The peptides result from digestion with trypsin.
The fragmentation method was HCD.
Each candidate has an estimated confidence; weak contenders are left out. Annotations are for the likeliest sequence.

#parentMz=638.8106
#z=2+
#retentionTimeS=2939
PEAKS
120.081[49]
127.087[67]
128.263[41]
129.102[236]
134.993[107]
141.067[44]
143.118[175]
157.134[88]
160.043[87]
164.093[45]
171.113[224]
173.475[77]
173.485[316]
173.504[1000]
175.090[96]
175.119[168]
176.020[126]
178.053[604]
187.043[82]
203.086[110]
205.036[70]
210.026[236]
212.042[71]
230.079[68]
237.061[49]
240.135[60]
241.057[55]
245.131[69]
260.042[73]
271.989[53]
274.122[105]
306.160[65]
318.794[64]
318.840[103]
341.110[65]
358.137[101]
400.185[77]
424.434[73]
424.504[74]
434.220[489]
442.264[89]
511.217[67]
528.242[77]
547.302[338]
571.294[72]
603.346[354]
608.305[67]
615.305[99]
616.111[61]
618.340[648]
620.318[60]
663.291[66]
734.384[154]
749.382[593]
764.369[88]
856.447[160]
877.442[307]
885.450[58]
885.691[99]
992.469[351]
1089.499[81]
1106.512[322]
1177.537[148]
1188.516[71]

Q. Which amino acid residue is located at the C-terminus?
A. Arginine [R].

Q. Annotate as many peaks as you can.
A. [(618.340, "y6"), (749.382, "y7"), (434.220, "y4"), (992.469, "y9"), (547.302, "y5"), (1106.512, "y10"), (877.442, "y8"), (171.113, "b2"), (143.118, "a2"), (175.119, "y1"), (1177.537, "y11"), (203.086, "internal MA"), (358.137, "internal NDQ"), (175.090, "internal MA-CO"), (400.185, "b4"), (528.242, "b5"), (230.079, "internal ND"), (511.217, "b5-NH3"), (306.160, "y2")]

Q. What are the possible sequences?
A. VANDQMALGAMR
Probability correct: 0.99
Not ruled out: n/a

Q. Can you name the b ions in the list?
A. b2, b4 and b5.